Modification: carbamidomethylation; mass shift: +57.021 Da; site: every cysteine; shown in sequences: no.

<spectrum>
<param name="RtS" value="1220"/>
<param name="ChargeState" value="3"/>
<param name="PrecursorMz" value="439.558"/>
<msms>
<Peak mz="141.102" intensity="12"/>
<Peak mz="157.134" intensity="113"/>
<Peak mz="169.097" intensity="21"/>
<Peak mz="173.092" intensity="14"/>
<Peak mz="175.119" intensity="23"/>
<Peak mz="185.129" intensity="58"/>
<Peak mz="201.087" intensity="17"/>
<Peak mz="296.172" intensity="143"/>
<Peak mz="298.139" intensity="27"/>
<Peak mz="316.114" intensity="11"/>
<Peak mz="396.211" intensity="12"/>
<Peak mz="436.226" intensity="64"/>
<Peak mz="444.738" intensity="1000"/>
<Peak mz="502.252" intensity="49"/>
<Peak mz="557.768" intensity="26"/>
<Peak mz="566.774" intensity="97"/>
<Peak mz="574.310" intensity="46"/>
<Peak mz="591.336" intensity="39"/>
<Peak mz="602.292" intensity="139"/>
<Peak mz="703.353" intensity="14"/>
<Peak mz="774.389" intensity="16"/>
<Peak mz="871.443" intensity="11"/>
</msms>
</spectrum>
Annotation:
| m/z | ion |
|---|---|
| 175.12 | y1 +R |
| 591.34 | y4 +PRY |
| 296.17 | y4^2 |
| 396.21 | y6^2 +AE |
| 444.74 | y7^2 +P |
| 502.25 | y8^2 +D |
| 566.77 | y9^2 +E |
| 602.29 | y10^2 +A |
| 185.13 | b2 +LA |
| 574.31 | y4-NH3 |
| 703.35 | y5-NH3 |
| 774.39 | y6-NH3 |
| 871.44 | y7-NH3 |
| 436.23 | y7-NH3^2 |
| 557.77 | y9-H2O^2 |
| 157.13 | a2 |
| 141.10 | internal PA-CO |
| 169.10 | internal PA |
| 173.09 | internal AE-CO |
| 201.09 | internal AE |
| 298.14 | internal PAE |
| 316.11 | internal AED |
Likeliest peptide: LAEDPAEPRYR (confidence 99%)
PTMs: none | Molecular formula: C57H89N17O19 | Monoisotopic mass: 1315.6521 Da | Intensity explained: 100% | Precursor neutral mass: 1315.652 Da

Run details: Experimental condition: run type: standard. Fragmentation was done with HCD. Material: synthetic peptides.